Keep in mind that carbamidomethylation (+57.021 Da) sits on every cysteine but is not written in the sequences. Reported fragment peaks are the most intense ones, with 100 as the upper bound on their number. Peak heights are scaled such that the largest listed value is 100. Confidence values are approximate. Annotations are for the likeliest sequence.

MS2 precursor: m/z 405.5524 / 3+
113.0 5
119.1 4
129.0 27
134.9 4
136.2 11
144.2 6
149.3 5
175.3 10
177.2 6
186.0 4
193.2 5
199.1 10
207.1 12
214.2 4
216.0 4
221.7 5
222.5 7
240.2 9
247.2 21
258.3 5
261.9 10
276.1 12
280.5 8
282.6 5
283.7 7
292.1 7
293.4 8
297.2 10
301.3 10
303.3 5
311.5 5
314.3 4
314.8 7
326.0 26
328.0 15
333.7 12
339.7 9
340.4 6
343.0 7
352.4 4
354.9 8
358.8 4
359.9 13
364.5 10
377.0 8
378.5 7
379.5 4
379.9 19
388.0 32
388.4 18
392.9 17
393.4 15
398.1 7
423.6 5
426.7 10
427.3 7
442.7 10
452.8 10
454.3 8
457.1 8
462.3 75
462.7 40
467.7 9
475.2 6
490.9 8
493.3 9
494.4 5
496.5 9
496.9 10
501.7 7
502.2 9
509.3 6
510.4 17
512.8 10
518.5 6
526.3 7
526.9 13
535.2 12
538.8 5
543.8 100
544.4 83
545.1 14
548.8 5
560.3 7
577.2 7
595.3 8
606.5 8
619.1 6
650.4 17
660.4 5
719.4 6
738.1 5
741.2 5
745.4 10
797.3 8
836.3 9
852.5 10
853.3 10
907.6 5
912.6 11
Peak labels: 175.3 = y1+; 276.1 = y2+; 207.1 = y3++; 510.4 = y4+; 333.7 = y5++; 852.5 = y7+; 426.7 = y7++; 462.3 = y8++; 543.8 = y9++; 292.1 = b2+; 493.3 = y4-NH3+; 392.9 = b7-H2O++; 136.2 = imm. Y
Call: KYAGERPHTR
Reliability: 99%
Not ruled out: none in contention
PTMs: none; Chemical formula: C52H83N19O15; Calculated monoisotopic mass: 1213.6316 Da; Error: +3.1 ppm; Bond coverage: 8 of 9; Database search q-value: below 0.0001; Source protein: DNA protection during starvation protein (Nmar_1121, A9A4N9); Neutral mass: 1213.635 Da; Order taken from the database: G4-E5

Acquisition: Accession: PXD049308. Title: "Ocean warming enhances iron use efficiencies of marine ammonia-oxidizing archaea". Species: Nitrosopumilus maritimus SCM1. Recorded for this sample: strain: SCM1; material: whole cells; medium: trace metal clean medium with 1 mM ammonia. Protein digestion was performed with trypsin. Measurements were performed with Orbitrap Fusion as the instrument. Fragment tolerance: 0.5 m/z.